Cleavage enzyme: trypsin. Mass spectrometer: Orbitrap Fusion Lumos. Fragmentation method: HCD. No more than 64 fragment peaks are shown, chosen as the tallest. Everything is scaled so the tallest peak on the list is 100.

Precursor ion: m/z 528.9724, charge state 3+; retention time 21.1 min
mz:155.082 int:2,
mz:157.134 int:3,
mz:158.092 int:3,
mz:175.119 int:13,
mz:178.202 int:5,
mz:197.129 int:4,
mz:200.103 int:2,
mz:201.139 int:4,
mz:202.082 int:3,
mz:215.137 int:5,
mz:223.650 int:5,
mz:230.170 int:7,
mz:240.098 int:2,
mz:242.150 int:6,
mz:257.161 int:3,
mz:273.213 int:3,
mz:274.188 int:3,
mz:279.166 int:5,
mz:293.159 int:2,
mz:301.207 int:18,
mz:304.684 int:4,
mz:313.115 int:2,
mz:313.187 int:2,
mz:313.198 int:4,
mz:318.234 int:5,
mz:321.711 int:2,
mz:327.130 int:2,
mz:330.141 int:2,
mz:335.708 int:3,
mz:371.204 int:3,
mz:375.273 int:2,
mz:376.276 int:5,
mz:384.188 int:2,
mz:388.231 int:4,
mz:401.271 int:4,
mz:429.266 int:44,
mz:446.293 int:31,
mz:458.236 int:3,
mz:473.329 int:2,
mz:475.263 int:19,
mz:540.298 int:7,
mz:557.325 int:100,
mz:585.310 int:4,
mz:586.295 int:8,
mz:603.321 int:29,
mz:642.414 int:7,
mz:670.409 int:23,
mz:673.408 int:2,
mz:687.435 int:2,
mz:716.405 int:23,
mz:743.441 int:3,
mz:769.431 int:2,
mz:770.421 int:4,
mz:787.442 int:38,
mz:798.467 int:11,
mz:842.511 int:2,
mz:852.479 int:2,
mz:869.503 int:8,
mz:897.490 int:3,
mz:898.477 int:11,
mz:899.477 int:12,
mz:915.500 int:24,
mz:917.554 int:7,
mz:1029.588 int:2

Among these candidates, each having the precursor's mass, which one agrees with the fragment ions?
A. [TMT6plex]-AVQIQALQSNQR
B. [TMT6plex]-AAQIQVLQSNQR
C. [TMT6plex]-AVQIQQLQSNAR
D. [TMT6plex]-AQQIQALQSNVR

D, namely [TMT6plex]-AQQIQALQSNVR. Ion types: b and y; matched: 2 for A, 2 for B, 2 for C and 14 for D.

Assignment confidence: confident
Peak annotations: {"y1 +R": 175.119, "y2 +V": 274.188, "y3 +N": 388.231, "y4 +S": 475.263, "y5 +Q": 603.321, "y6 +L": 716.405, "y7 +A": 787.442, "y8 +Q": 915.500, "b1 +[TMT6plex]-A": 301.207, "b2 +Q": 429.266, "b3 +Q": 557.325, "b4 +I": 670.409, "b5 +Q": 798.467, "b6 +A": 869.503, "y1-17": 158.092, "y2-17": 257.161, "y3-17": 371.204, "y4-17": 458.236, "y5-18": 585.310, "y5-17": 586.295, "y5-18^2": 293.159, "y7-18": 769.431, "y7-17": 770.421, "y8-18": 897.490, "y8-17": 898.477, "b3-17": 540.298, "b6-17": 852.479, "a1": 273.213, "a2": 401.271, "a4": 642.414, "internal QA": 200.103, "internal SN": 202.082, "internal QI": 242.150, "internal IQA": 313.187, "internal QSN": 330.141, "cleaved tag": 230.170, "y8-17 M+1": 899.477}